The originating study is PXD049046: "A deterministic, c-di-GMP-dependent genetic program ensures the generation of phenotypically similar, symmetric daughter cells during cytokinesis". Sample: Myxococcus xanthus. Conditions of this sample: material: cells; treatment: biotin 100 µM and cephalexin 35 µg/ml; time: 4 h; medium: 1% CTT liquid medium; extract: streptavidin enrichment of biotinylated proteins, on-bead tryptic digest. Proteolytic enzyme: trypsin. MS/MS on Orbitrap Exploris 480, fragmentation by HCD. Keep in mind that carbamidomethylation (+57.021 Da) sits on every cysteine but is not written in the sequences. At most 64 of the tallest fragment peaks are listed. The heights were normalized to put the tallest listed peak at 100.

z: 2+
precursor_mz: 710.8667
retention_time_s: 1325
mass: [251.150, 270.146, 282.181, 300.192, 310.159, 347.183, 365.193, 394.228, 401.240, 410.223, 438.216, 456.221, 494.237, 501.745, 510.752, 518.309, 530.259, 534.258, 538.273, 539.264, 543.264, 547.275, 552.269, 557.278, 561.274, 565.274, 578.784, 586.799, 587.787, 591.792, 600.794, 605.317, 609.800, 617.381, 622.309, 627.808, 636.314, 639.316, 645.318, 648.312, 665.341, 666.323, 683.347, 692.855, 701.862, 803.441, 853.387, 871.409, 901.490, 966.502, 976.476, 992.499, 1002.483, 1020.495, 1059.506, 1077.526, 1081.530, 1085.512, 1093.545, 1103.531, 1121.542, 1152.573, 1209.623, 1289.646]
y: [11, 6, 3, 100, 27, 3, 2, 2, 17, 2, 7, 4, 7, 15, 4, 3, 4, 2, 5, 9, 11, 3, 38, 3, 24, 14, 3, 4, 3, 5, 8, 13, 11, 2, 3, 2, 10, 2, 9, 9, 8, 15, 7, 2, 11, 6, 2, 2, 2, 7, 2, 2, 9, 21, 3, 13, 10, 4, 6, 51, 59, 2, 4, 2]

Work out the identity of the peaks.
251.150,b2
270.146,internal TPA
282.181,y3-H2O
300.192,y3
347.183,b3-H2O
365.193,b3
401.240,y4
494.237,b4
501.745,b7-H2O(2+)
510.752,b7(2+)
539.264,internal TK(+226.08)T-H2O
552.269,b8-H2O(2+)
557.278,internal TK(+226.08)T
561.274,b8(2+)
565.274,b5
600.794,b9-H2O(2+)
609.800,b9(2+)
636.314,b10-H2O(2+)
645.318,b10(2+)
648.312,b6-H2O
666.323,b6
701.862,precursor-H2O(2+)
992.499,a7
1002.483,b7-H2O
1020.495,b7
1093.545,a8
1103.531,b8-H2O
1121.542,b8
1152.573,y9-H2O

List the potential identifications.
HLNEATK(+226.08)TPAL
Match probability: 0.90